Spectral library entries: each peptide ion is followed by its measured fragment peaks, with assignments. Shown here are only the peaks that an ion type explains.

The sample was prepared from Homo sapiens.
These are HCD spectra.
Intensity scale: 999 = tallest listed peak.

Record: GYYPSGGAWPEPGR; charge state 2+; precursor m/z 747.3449
136.076  744 (Y immonium),
158.092  44 (y1-NH3),
159.092  79 (W immonium),
175.119  49 (y1),
185.093  49 (internal PS),
193.098  203 (a2),
329.193  402 (y3),
370.171  73 (internal PSGGA),
555.291  743 (y5),
555.770  464 (y11++),
637.301  118 (y12++),
741.368  273 (y6),
926.443  232 (y9),
1013.478  308 (y10),
1110.533  999 (y11)
Estimated probability: 99%

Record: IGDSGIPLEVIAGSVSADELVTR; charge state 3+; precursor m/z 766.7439
171.113  48 (b2),
173.128  88 (internal VT-CO),
175.119  148 (y1),
183.149  105 (internal IP-CO),
185.165  113 (internal VI-CO),
187.071  44 (internal AD),
187.108  88 (internal SV),
201.123  130 (internal VT),
211.144  99 (internal IP),
213.159  48 (internal VI),
216.098  112 (internal AGS),
229.117  86 (internal EV),
242.149  91 (internal IAG),
258.144  123 (a3),
276.167  112 (y2),
286.141  93 (b3),
340.186  261 (internal PLE),
375.236  47 (y3),
430.196  177 (b5),
439.257  250 (internal PLEV),
488.320  108 (y4),
515.286  173 (a6),
543.279  302 (b6),
552.341  110 (internal PLEVI),
617.368  177 (y5),
623.375  96 (internal PLEVIA),
732.389  257 (y6),
803.428  287 (y7),
882.459  202 (b9),
890.455  999 (y8),
981.522  339 (b10),
989.527  222 (y9),
1076.557  125 (y10),
1094.613  51 (b11),
1133.577  519 (y11),
1204.608  284 (y12),
1317.707  52 (y13)
Estimated probability: 99%

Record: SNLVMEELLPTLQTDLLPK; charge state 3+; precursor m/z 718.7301
171.113  157 (internal PT-CO),
181.097  145 (internal PT-H2O),
184.072  102 (b2-H2O),
185.055  59 (b2-NH3),
187.144  58 (internal TL-CO),
199.108  190 (internal PT),
199.180  312 (internal LL-CO),
202.082  866 (b2),
215.139  105 (internal TL),
225.124  60 (internal EL-H2O),
226.155  120 (y2-H2O),
227.175  131 (internal LL),
243.134  66 (internal EL),
244.165  754 (y2),
259.091  67 (internal EE),
261.090  129 (internal ME),
315.166  640 (b3),
357.249  112 (y3),
360.156  56 (internal VME),
372.175  110 (internal EEL),
390.131  331 (internal MEE),
414.236  213 (b4),
440.251  141 (internal PTLQ),
470.332  56 (y4),
503.217  161 (internal MEEL),
563.329  580 (y10++),
656.321  233 (internal PTLQTD),
786.332  65 (b7-NH3),
803.362  229 (b7),
814.467  310 (y7),
916.439  138 (b8),
927.550  225 (y8),
1012.509  58 (b9-NH3),
1028.600  257 (y9),
1107.641  299 (y10-H2O),
1125.650  999 (y10)
Estimated probability: 99%